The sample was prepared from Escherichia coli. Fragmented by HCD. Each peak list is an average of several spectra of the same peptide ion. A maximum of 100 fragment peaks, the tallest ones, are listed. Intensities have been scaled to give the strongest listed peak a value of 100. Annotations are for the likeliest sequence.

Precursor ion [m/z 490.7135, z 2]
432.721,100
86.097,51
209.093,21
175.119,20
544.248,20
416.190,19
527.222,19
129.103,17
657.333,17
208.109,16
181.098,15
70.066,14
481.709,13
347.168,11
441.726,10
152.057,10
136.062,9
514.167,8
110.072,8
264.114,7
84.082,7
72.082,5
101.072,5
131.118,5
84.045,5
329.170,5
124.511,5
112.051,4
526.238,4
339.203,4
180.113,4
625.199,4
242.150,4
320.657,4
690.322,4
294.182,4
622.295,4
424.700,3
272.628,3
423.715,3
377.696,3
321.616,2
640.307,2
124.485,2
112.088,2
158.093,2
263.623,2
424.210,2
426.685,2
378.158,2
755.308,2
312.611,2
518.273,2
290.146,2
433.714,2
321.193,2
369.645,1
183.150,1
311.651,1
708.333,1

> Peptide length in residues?
The peptide has 8 residues.

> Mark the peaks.
70.066 -> P immonium, 84.045 -> Q-NH3 immonium, 86.097 -> L/I immonium, 101.072 -> a1+, 112.088 -> R-NH3 immonium, 158.093 -> y1-NH3+, 175.119 -> y1+, 208.109 -> b2-H2O+, 209.093 -> b2-NH3+, 242.150 -> int(LQ), 272.628 -> y5-H3PO4++, 290.146 -> y2+, 312.611 -> y5-H2O++, 321.193 -> b3-H2O+, 321.616 -> y5++, 329.170 -> y6-H3PO4++, 339.203 -> b3+, 347.168 -> y3+, 369.645 -> y6-NH3++, 377.696 -> y7-H3PO4++, 378.158 -> y6++, 416.190 -> y4-H3PO4+, 426.685 -> y7++, 441.726 -> parent-H3PO4++, 481.709 -> parent-H2O++, 514.167 -> y4+, 544.248 -> y5-H3PO4+, 625.199 -> y5-NH3+, 657.333 -> y6-H3PO4+, 708.333 -> b7-H3PO4+, 755.308 -> y6+

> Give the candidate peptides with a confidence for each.
* QPLQS(ph)GDR	confident, 99%

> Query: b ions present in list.
b3.

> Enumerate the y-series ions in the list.
y1, y2, y3, y4, y5, y6 and y7.